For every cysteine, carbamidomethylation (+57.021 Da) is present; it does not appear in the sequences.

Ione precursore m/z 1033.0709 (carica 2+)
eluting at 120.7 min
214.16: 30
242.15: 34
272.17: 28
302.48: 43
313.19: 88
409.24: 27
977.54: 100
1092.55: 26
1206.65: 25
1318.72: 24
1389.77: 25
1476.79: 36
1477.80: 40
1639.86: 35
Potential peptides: {"QLALYSALIDAGVTTYIPR": "near certain, 99%"}
Mods: none; Monoisotopic mass: 2064.1255 Da; Intensity explained: 88%; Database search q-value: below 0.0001; Neutral mass: 2064.127 Da; Order taken from the database: Q1-L2, A11-I17, P18-R19
Assigned peaks: 214.16 is a(2), 242.15 is b(2), 272.17 is y(2), 313.19 is b(3), 409.24 is b(4)-NH3, 977.54 is y(9), 1092.55 is y(10), 1318.72 is y(12), 1389.77 is y(13), 1476.79 is y(14), 1477.80 is y(14) isotope, 1639.86 is y(15)

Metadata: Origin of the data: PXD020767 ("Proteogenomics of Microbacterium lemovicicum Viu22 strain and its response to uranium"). In terms of species, the sample is from Microbacterium sp. LEw-1055. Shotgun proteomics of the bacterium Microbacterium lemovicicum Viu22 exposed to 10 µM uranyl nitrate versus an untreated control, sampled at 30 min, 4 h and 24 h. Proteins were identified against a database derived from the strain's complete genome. Conditions of this sample: strain: Viu22. The digesting enzyme was trypsin. Data acquired on Q Exactive HF.